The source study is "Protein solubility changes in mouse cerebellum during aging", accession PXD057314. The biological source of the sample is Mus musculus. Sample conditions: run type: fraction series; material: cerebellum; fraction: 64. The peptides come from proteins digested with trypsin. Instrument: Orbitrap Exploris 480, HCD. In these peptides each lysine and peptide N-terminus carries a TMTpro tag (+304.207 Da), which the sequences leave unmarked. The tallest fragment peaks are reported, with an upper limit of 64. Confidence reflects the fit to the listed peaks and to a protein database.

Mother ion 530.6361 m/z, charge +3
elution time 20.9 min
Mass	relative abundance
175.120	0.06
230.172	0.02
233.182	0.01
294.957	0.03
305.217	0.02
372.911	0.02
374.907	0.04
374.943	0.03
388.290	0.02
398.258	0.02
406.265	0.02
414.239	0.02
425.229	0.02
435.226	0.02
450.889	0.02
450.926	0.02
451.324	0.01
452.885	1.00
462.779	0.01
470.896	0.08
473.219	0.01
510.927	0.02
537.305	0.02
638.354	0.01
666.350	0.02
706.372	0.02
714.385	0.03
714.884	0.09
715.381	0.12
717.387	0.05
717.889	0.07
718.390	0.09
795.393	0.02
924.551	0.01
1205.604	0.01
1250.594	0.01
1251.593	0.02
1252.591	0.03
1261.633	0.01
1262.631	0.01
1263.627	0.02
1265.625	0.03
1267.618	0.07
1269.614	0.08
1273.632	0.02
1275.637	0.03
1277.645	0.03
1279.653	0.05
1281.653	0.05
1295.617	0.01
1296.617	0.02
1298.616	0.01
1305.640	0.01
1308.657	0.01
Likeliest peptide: TMEESTKR, fairly confident, 90%
Chemical formula: C54[13C]14H118N14[15N]4O22S
Precursor mass error: +7.8 ppm
Share of listed intensity explained: 8%
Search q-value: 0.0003
Precursor neutral mass: 1588.886 Da
Stretches of unproven order: S5-K7
What each peak is: 175.12 [y1], 398.26 [y4++], 924.55 [y5], 462.78 [y5++], 406.27 [b1], 537.31 [b2], 666.35 [b3], 795.39 [b4], 638.35 [a3], 305.22 [tag ion]